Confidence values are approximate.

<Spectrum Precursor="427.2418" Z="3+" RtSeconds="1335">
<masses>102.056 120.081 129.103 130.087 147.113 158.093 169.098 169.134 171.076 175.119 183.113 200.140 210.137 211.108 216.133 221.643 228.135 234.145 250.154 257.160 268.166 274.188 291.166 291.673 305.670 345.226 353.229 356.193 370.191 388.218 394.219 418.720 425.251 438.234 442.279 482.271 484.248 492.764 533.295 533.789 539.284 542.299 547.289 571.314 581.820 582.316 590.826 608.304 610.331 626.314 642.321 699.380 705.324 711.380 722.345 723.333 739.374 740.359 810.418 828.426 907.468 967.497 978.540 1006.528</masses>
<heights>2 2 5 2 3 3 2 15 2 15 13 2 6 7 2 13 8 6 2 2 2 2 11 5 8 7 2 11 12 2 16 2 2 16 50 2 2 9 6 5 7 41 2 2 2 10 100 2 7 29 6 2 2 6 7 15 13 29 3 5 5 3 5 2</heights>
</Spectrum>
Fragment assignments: 590.826 is y10²⁺ | 442.279 is y4 | 542.299 is y9²⁺ | 394.219 is y10³⁺ | 175.119 is y1 | 169.134 is a2 | 221.643 is y4²⁺ | 739.374 is int. PVREQE | 582.316 is y10-NH3²⁺ | 492.764 is y8²⁺ | 345.226 is y3 | 610.331 is int. PVREQ | 533.295 is y9-H2O²⁺ | 978.540 is a9 | 533.789 is y9-NH3²⁺ | 828.426 is y7 | 810.418 is y7-H2O | 158.093 is y1-NH3 | 967.497 is y8-NH3 | 425.251 is y4-NH3 | 102.056 is imm E | 257.160 is y2-NH3 | 581.820 is y10-H2O²⁺ | 274.188 is y2 | 699.380 is y6 | 169.098 is int. PA | 353.229 is int. PVR | 1006.528 is b9 | 268.166 is int. PAV | 484.248 is y8-NH3²⁺ | 571.314 is y5 | 482.271 is int. PVRE
Best match: VPVREQEPAVR
Assignment confidence: 99%
Close rivals: n/a
Molecular formula: C55H94N18O17; Precursor mass error: -0.7 ppm; Bonds covered: 10 of 10; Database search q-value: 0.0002; Precursor neutral mass: 1278.704 Da
Probably mixed in: LNSTFGSK [z=2] - 147.113 is y1 | 228.135 is b2 | 234.145 is y2 | 291.166 is y3 | 438.234 is y4 | 539.284 is y5 | 626.314 is y6 | 740.359 is y7

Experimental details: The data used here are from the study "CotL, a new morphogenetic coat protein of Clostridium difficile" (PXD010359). The sample was prepared from Clostridioides difficile 630. Recorded for this sample: strain: 630; material: spores; extract: total spore proteins, urea 8 M. Enzymatic digestion was performed using trypsin. Setup: Q Exactive HF, HCD.